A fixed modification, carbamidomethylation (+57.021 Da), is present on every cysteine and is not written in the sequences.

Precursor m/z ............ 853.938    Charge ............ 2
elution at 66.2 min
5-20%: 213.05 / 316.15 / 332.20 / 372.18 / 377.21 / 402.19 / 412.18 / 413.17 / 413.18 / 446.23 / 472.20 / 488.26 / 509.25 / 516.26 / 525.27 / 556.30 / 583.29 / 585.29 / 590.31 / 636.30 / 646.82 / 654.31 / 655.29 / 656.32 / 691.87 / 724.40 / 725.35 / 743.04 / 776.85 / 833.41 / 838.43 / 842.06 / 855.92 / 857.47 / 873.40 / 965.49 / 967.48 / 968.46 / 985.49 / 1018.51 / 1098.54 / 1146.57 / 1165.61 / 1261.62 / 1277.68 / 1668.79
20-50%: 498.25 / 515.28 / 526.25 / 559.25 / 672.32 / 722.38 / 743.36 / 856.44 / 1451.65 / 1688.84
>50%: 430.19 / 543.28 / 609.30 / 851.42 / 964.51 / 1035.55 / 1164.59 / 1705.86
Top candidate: SLDNIEAIELYNGQK [near certain, 99%]
Elemental formula: C74H119N19O27 | Theoretical neutral mass: 1705.8523 Da | Cleavages seen: 10 of 14 | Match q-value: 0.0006
Ions assigned:
316.15	b3
332.20	y3
412.18	b4-H2O
413.17	b4-NH3
430.19	b4
446.23	y4
472.20	int(DNIE)
515.28	a5
525.27	b5-H2O
526.25	b5-NH3
543.28	b5
609.30	y5
654.31	b6-H2O
655.29	b6-NH3
672.32	b6
722.38	y6
725.35	b7-H2O
743.36	b7
833.41	y7-H2O
838.43	b8-H2O
851.42	y7
856.44	b8
964.51	y8
968.46	b9-NH3
985.49	b9
1018.51	y9-NH3
1035.55	y9
1164.59	y10
1277.68	y11

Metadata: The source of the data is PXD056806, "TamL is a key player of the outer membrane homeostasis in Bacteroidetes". The sample was taken from Flavobacterium johnsoniae. The sample: medium: CYE medium. Proteolysis was carried out with trypsin. These spectra were measured on timsTOF Pro.